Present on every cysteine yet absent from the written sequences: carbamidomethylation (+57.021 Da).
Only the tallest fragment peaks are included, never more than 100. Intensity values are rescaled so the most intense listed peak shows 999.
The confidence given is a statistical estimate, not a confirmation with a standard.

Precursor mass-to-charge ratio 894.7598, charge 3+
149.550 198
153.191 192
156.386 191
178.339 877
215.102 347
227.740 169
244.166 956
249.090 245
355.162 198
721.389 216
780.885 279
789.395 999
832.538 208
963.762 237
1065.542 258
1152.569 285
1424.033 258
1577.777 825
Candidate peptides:
1. (+42.01)-ATLDSDVTM(+15.99)IPAGEASSSVAASSSNKK, probability 0.60
Precursor neutral mass: 2681.258 Da
Peak assignments: 215.102 -> b2, 249.090 -> int. TM(+15.99), 355.162 -> int. PAGE, 721.389 -> y7, 780.885 -> y17-NH3^2, 789.395 -> y17^2, 1065.542 -> y11, 1152.569 -> y12, 1577.777 -> y17

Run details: Sample source (organism): Arabidopsis thaliana. Anti-FLAG immunoprecipitation; reduction with DTT, acrylamide alkylation, FASP trypsin digestion; nanoLC (EASY-nLC 1200, C18) coupled to Orbitrap Fusion Lumos, HCD data-dependent MS/MS; Proteome Discoverer/Mascot search with lysine ubiquitination. Sample conditions: treatment: anti-FLAG immunoprecipitation. Digestion protease: trypsin. Mass spectrometer: Orbitrap Fusion Lumos. Fragmentation method: HCD.